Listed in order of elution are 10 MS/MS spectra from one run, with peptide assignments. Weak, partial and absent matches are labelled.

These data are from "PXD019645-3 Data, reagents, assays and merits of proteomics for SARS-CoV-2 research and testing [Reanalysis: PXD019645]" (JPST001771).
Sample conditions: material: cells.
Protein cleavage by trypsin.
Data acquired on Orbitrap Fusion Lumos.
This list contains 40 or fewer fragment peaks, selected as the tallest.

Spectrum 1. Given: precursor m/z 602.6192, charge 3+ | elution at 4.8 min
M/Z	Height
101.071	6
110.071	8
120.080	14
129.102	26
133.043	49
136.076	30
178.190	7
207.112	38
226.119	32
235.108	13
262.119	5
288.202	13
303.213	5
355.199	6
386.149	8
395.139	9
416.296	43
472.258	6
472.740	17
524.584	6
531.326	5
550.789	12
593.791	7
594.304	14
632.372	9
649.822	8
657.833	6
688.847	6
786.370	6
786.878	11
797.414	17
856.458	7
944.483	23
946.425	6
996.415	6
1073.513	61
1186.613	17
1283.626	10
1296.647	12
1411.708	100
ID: AYC(+57.02)PQIGC(+57.02)SHTDIRK, probability 99%
Identified fragments: y2 303.21 | y3 416.30 | y4 531.33 | y5 632.37 | y7 856.46 | y9 1073.51 | y10 1186.61 | y11++ 657.83 | y12 1411.71 | y13++ 786.37 | y13+++ 524.58 | b2 235.11 | b3 395.14 | y1-H2O 129.10 | y11-H2O 1296.65 | a2 207.11 | internal PQ 226.12 | internal C(+57.02)PQ 386.15 | imm. Q 101.07 | imm. H 110.07 | imm. C(cam) 133.04 | imm. Y 136.08 | y13++ iso1 786.88

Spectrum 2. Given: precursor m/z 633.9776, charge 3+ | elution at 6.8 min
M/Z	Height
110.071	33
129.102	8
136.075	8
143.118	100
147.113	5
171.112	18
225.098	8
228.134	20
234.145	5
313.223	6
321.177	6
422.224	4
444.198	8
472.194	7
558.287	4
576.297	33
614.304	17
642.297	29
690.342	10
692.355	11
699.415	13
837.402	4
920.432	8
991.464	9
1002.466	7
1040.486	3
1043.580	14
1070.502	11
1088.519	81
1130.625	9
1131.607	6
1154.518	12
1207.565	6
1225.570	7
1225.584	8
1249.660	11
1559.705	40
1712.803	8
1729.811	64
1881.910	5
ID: GIGLGNYHPATENPGTSSK, probability 99%
Identified fragments: y1 147.11 | y2 234.15 | y3 321.18 | y4 422.22 | y6 576.30 | y7 690.34 | y9 920.43 | y10 991.46 | y11 1088.52 | y12 1225.58 | y15 1559.71 | y17 1729.81 | b2 171.11 | b3 228.13 | y1-H2O 129.10 | y6-H2O 558.29 | y11-H2O 1070.50 | y12-H2O 1207.57 | a2 143.12 | internal GNYH 472.19 | imm. H 110.07 | imm. Y 136.08

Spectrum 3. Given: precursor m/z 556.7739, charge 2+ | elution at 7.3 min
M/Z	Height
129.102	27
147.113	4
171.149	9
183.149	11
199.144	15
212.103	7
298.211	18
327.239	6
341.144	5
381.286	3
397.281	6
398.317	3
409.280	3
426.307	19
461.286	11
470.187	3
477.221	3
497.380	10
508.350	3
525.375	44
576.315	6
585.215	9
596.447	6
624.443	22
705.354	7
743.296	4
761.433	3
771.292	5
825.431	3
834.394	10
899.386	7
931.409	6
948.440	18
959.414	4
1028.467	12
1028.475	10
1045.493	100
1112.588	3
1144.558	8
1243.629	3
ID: TGESGM(+15.99)IVFR, probability 60%
Identified fragments: y7 825.43 | y7-CH4SO 761.43

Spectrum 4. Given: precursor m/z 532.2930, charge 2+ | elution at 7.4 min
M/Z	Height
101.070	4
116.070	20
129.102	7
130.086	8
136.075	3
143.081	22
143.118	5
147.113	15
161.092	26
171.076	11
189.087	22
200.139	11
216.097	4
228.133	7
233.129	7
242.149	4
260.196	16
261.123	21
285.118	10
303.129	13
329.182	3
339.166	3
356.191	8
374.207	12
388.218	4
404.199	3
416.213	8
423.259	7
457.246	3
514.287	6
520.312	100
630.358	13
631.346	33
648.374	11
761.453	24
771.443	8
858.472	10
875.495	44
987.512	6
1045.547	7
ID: STNLQPYIK, probability 99%
Identified fragments: y1 147.11 | y2 260.20 | y3 423.26 | y4 520.31 | y5 648.37 | y6 761.45 | y7 875.50 | b2 189.09 | b3 303.13 | b4 416.21 | y1-H2O 129.10 | y1-NH3 130.09 | y5-NH3 631.35 | y7-NH3 858.47 | b2-H2O 171.08 | b3-H2O 285.12 | a2 161.09 | a4 388.22 | internal NL-CO 200.14 | internal TN 216.10 | internal NL 228.13 | internal PY-CO 233.13 | internal LQ 242.15 | internal PY 261.12 | internal TNL 329.18 | internal NLQ 356.19 | internal PYI 374.21 | imm. Q 101.07 | imm. Y 136.08

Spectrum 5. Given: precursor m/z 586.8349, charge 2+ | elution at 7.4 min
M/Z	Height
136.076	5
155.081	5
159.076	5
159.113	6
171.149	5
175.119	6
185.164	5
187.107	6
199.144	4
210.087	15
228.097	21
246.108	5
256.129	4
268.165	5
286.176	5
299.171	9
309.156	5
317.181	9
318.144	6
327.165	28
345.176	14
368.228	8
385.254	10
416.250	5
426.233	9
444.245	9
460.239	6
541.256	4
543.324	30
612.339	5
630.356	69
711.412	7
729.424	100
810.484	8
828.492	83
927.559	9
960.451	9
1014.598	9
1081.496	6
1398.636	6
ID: ASSVVVSGTPIR, probability 99%
Identified fragments: y1 175.12 | y3 385.25 | y7 729.42 | y8 828.49 | y9 927.56 | y10 1014.60 | b2 159.08 | b3 246.11 | b4 345.18 | b5 444.25 | y3-NH3 368.23 | y7-H2O 711.41 | y8-H2O 810.48 | b3-H2O 228.10 | b4-H2O 327.17 | b5-H2O 426.23 | b7-H2O 612.34 | a4 317.18 | a5 416.25 | internal SV-CO 159.11 | internal VV-CO 171.15 | internal SV 187.11 | internal VV 199.14 | internal GTP 256.13 | internal SVV-H2O 268.17 | internal SVV 286.18

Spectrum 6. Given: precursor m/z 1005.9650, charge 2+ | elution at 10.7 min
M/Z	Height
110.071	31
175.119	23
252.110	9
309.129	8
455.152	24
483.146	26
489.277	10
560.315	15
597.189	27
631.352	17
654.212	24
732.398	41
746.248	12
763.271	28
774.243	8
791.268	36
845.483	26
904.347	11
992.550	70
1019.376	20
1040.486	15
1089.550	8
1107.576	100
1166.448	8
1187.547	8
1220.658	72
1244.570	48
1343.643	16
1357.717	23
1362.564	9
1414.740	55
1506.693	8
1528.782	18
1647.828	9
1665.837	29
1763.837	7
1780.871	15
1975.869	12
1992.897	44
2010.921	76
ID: DDDHNGHIDFITAASNLR, probability 99%
Identified fragments: y1 175.12 | y4 489.28 | y5 560.32 | y6 631.35 | y7 732.40 | y8 845.48 | y9 992.55 | y10 1107.58 | y11 1220.66 | y12 1357.72 | y13 1414.74 | y14 1528.78 | y15 1665.84 | y16 1780.87 | b4 483.15 | b5 597.19 | b6 654.21 | b7 791.27 | b8 904.35 | b9 1019.38 | b10 1166.45 | y15-H2O 1647.83 | y16-NH3 1763.84 | b7-NH3 774.24 | b12-H2O 1362.56 | a4 455.15 | a7 763.27 | precursor 2010.92 | internal HN 252.11 | internal HNG 309.13 | imm. H 110.07

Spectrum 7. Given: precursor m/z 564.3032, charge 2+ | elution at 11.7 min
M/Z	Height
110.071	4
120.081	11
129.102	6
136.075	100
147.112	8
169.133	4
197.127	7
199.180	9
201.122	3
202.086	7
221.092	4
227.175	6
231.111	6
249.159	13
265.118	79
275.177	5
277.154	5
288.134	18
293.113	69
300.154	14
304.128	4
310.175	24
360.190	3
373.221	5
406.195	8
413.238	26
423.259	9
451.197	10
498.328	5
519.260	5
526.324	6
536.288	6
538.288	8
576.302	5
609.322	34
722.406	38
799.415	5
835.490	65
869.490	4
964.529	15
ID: YELIADIYK, probability 99%
Identified fragments: y1 147.11 | y2 310.18 | y3 423.26 | y4 538.29 | y5 609.32 | y6 722.41 | y7 835.49 | y8 964.53 | b2 293.11 | b3 406.20 | y1-H2O 129.10 | a2 265.12 | internal LI-CO 199.18 | internal LI 227.18 | internal IY-CO 249.16 | internal IY 277.15 | internal IAD 300.15 | internal LIAD 413.24 | imm. Y 136.08

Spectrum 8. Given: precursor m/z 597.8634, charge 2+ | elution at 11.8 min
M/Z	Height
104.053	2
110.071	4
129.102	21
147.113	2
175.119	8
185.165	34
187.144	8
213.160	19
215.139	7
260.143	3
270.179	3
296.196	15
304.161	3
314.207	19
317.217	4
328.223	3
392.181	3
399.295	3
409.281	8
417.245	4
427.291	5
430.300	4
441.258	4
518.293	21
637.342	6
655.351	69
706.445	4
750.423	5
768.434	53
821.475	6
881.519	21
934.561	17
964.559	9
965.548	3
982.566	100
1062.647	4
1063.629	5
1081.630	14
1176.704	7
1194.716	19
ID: LISLHTLELR, probability 95%
Identified fragments: y1 175.12 | y3 417.25 | y6 768.43 | y7 881.52 | y7++ 441.26 | y9 1081.63 | b3 314.21 | b4 427.29 | y6-H2O 750.42 | y9-H2O 1063.63 | b3-H2O 296.20 | b4-H2O 409.28 | a4 399.30 | precursor 1194.72 | imm. H 110.07

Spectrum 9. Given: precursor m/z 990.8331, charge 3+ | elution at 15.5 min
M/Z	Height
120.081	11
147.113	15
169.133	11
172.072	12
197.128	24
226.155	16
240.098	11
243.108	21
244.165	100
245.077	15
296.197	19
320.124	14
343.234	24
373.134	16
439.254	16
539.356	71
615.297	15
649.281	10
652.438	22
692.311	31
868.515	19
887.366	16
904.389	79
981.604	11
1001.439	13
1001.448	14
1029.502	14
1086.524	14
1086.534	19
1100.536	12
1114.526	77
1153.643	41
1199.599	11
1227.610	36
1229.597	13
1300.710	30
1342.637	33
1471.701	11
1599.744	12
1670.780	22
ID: NGAAGPHSPDPLLDEQAFGDLTDLPVVPK, probability 99%
Identified fragments: y1 147.11 | y2 244.17 | y3 343.23 | y5 539.36 | y6 652.44 | y8 868.52 | y9 981.60 | y11 1153.64 | y12 1300.71 | b2 172.07 | b3 243.11 | b8 692.31 | b10 904.39 | b11 1001.44 | b12 1114.53 | b13 1227.61 | b14 1342.64 | b16 1599.74 | b17 1670.78 | y2-H2O 226.16 | b10-NH3 887.37 | a12 1086.53 | internal PV-CO 169.13 | internal PV 197.13 | internal DE 245.08 | internal PVV 296.20 | internal FGD 320.12 | internal DEQ 373.13 | internal DPLL 439.25 | imm. F 120.08

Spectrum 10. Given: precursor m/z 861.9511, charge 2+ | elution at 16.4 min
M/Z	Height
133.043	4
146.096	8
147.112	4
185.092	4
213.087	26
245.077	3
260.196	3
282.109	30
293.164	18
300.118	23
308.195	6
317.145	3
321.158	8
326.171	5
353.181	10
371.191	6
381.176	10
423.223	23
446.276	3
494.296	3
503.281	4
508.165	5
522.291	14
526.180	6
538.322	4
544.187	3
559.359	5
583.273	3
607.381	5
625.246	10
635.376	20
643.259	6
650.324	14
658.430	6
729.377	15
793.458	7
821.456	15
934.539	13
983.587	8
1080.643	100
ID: EDPDSVPPIDVLWIK, probability 99%
Identified fragments: y1 147.11 | y2 260.20 | y3 446.28 | y4 559.36 | y5 658.43 | y8 983.59 | y9 1080.64 | b2 245.08 | b5 544.19 | b6 643.26 | b5-H2O 526.18 | b6-H2O 625.25 | internal PDS-H2O 282.11 | internal PDS 300.12 | internal PPI 308.20 | internal PID 326.17 | internal PPID 423.22 | internal PPIDV 522.29 | internal PIDVL 538.32 | internal PPIDVL 635.38